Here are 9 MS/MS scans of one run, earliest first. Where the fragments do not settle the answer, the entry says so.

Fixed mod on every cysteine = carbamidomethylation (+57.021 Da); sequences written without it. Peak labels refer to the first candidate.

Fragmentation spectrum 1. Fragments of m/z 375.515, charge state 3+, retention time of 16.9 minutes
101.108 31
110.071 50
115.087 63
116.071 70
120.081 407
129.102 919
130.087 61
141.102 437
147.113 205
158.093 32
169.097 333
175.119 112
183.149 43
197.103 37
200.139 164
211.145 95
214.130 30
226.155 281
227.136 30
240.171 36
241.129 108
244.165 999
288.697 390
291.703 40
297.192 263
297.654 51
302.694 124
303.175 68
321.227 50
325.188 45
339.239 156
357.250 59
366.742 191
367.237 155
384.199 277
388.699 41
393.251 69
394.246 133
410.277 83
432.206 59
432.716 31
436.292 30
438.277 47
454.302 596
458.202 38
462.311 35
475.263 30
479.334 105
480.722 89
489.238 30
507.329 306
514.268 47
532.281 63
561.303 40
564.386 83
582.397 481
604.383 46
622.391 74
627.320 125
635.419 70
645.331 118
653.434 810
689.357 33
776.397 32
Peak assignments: 175.119 y1 +R, 561.303 y4 +EKE, 689.357 y5 +Q, 776.397 y6 +S, 388.699 y6(2+), 489.238 y8(2+) +NS, 158.093 y1-NH3, 480.722 y8-NH3(2+), 101.108 imm(K), 120.081 imm(F)
Top candidate: FNSSQEKER
Certainty: 80%
Runners-up: none of these (confidence 20%)

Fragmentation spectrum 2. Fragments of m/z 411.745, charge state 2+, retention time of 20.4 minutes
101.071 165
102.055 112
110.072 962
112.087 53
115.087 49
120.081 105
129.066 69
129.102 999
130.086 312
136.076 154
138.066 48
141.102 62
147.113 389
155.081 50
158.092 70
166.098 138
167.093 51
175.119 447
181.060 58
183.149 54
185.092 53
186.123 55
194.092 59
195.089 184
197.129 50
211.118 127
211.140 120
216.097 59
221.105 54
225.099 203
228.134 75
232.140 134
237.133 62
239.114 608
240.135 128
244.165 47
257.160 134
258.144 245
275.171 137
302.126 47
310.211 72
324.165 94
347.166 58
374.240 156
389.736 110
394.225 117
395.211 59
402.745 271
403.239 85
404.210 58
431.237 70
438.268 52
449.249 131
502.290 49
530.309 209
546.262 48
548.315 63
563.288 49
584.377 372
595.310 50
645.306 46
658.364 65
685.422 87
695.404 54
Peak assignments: no assignments
Top candidate: no confident match

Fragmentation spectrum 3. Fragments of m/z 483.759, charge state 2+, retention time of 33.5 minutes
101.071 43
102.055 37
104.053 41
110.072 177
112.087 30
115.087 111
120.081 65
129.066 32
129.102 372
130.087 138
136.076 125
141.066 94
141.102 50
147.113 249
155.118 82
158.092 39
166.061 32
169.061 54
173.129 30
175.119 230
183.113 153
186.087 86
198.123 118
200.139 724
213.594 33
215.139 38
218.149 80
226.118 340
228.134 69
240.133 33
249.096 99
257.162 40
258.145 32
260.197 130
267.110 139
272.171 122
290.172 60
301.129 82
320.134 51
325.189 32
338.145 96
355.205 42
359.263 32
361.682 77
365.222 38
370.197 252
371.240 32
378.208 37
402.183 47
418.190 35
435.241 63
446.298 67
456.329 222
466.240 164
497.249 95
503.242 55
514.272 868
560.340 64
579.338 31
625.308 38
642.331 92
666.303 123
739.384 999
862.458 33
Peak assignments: 175.119 y1 +R, 514.272 y4 +PNQ, 642.331 y5 +Q, 739.384 y6 +P, 370.197 y6(2+), 228.134 b2 +NL, 325.189 b3 +P, 158.092 y1-NH3, 497.249 y4-NH3, 625.308 y5-NH3, 361.682 y6-NH3(2+), 200.139 a2, 198.123 internal PQ-CO, 226.118 internal PQ, 101.071 imm(Q), 112.087 imm(R-NH3)
Top candidate: NLPQPNQR
Certainty: 60%
Runners-up: none of these (confidence 40%)

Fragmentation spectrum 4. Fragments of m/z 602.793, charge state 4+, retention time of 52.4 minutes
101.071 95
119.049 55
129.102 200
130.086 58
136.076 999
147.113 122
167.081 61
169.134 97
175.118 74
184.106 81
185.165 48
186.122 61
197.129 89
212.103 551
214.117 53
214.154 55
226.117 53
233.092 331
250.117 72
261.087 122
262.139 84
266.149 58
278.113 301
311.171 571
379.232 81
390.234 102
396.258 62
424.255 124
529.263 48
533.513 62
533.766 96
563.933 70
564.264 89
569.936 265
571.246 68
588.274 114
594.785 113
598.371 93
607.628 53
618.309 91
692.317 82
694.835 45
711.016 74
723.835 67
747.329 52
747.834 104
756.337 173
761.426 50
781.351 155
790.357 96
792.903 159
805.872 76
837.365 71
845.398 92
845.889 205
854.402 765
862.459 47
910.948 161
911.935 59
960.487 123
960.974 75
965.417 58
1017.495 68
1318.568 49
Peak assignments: no assignments
Top candidate: no peptide assigned

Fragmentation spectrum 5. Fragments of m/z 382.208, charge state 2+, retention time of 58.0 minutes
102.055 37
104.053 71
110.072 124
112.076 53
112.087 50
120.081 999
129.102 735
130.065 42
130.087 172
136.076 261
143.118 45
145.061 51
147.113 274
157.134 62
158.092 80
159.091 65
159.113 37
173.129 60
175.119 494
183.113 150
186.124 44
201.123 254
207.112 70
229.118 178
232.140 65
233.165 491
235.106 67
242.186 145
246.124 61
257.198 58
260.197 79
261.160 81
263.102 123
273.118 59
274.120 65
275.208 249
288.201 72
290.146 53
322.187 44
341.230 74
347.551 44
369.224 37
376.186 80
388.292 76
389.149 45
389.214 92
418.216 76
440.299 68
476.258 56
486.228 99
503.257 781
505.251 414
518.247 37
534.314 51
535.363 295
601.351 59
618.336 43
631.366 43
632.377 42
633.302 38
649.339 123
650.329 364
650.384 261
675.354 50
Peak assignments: 175.119 y1 +R, 322.187 y2 +F, 476.258 y4 +GP, 650.329 y6 +SS, 201.123 b2 +LS, 158.092 y1-NH3, 633.302 y6-NH3, 183.113 b2-H2O, 173.129 a2, 112.087 imm(R-NH3), 120.081 imm(F)
Top candidate: LSSGPFR
Certainty: 40%
Runners-up: none of these (confidence 60%)
Likely interfering peptide: SGISWGR, charge 2, m/z 381.70; its peaks: 145.061 b2, 232.140 y2, 418.216 y3, 505.251 y4, 618.336 y5, 675.354 y6

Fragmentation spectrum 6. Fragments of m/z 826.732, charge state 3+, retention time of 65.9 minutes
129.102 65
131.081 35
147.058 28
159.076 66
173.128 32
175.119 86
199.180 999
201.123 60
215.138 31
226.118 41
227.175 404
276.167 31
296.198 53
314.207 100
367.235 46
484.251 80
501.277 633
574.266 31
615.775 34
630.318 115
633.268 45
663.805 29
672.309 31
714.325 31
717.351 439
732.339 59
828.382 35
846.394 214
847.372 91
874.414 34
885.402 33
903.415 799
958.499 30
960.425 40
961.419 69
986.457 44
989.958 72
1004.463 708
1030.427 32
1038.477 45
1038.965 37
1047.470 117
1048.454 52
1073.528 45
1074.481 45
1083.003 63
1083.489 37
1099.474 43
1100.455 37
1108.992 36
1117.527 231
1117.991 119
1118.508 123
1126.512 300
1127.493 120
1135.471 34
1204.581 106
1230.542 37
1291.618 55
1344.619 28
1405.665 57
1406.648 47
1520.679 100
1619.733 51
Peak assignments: no assignments
Top candidate: no confident match

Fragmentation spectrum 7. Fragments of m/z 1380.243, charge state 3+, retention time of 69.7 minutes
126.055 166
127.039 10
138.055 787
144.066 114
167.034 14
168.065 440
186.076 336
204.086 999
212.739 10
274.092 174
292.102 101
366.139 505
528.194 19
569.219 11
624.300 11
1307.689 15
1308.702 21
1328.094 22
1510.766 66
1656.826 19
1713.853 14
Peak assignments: no assignments
Top candidate: no confident match

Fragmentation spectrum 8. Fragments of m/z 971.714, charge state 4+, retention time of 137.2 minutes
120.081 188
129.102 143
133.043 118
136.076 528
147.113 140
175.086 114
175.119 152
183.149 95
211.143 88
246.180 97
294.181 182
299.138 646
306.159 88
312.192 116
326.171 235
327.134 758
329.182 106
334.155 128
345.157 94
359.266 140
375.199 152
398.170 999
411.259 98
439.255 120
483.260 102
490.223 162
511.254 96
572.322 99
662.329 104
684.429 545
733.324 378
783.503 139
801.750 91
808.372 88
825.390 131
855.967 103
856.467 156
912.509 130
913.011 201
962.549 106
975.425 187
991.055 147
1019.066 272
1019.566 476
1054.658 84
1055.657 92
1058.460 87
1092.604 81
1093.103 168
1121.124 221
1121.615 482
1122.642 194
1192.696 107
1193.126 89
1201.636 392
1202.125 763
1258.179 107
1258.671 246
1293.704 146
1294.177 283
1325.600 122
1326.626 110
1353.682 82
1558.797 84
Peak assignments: no assignments
Top candidate: no peptide assigned
Seems to contain ions of: YYALCGFGGVLSCGLTHTAVVPLDLVK, charge 3, m/z 970.83; its peaks: 147.113 y1, 246.180 y2, 327.134 b2, 359.266 y3, 398.170 b3, 511.254 b4, 684.429 y6, 783.503 y7, 1054.658 y10

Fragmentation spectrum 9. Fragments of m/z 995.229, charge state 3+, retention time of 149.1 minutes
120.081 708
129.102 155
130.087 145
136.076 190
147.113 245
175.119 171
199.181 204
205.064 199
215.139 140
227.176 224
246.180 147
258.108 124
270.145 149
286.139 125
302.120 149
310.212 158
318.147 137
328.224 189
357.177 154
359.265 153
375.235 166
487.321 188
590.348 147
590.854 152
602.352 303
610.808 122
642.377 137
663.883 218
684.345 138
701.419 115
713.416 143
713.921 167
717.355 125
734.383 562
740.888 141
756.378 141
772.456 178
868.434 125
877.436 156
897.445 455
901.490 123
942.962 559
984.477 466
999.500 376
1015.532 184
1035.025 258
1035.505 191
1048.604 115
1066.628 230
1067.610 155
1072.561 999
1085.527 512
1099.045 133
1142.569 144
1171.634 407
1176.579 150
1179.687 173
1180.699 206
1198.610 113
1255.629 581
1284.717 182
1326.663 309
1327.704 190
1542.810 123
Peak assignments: no assignments
Top candidate: no reliable match

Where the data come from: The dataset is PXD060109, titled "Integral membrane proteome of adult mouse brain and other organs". The sample is from Mus musculus. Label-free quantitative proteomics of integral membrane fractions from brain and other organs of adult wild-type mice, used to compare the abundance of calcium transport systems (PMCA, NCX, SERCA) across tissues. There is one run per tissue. Recorded for this sample: genotype: wild type; material: intestine; extract: integral membrane fraction (carbonate-extracted); time: adult. Peptides were produced with trypsin as the protease.